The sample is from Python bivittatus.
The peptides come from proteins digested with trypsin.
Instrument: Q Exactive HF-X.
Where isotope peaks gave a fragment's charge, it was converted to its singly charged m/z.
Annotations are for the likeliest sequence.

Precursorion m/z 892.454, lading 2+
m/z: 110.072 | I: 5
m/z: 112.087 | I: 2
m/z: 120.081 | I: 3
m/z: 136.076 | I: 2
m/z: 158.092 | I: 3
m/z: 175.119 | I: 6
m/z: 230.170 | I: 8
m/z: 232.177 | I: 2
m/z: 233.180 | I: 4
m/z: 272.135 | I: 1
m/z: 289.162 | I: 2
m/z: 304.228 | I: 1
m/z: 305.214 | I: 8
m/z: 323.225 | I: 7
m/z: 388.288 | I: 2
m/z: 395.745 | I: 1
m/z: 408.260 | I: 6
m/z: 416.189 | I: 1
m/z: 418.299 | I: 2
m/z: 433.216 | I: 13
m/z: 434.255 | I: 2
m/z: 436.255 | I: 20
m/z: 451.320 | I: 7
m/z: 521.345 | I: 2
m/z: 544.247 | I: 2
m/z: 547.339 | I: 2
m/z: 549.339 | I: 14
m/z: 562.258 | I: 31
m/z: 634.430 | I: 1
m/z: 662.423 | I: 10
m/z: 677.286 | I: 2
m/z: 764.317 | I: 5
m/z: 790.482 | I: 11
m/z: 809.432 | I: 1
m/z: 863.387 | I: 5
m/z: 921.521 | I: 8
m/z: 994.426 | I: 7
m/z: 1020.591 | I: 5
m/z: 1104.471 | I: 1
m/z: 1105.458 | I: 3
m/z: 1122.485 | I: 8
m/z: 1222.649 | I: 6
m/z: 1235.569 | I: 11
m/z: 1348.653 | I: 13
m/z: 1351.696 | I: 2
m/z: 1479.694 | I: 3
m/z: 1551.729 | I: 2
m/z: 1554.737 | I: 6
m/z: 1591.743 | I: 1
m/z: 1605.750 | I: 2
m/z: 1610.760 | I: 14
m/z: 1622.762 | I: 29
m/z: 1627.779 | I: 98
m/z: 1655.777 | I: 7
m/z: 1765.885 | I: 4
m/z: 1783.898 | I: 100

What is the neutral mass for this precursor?
Take the m/z, subtract 1.00728, multiply what remains by 2, and you get 1782.893 Da.

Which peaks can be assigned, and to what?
{"175.119": "y1 +R", "289.162": "y3 +GG", "433.216": "y5 +GS", "562.258": "y6 +E", "677.286": "y7 +D", "764.317": "y8 +S", "863.387": "y9 +V", "994.426": "y10 +M", "1122.485": "y11 +Q", "1235.569": "y12 +L", "1348.653": "y13 +L", "436.255": "b1 +(tmtpro)-M", "549.339": "b2 +L", "662.423": "b3 +L", "790.482": "b4 +Q", "921.521": "b5 +M", "1020.591": "b6 +V", "1222.649": "b8 +SD", "1351.696": "b9 +E", "158.092": "y1-NH3", "272.135": "y3-NH3", "416.189": "y5-NH3", "544.247": "y6-H2O", "1104.471": "y11-H2O", "1105.458": "y11-NH3", "408.260": "a1", "521.345": "a2", "634.430": "a3", "1783.898": "parent", "112.087": "imm. R-NH3", "305.214": "intact tag"}

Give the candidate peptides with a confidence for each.
(tmtpro)-MLLQMVSDEGSGGR (prob. 0.99)

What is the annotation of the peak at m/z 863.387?
The signal at m/z 863.387 is annotated y9: the last 9 residues (VSDEGSGGR), charge 1+.

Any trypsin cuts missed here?
Zero.

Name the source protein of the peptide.
Procollagen C-endopeptidase enhancer 1 isoform X1 (PCOLCE, A0A9F5N041), residues 53 to 66.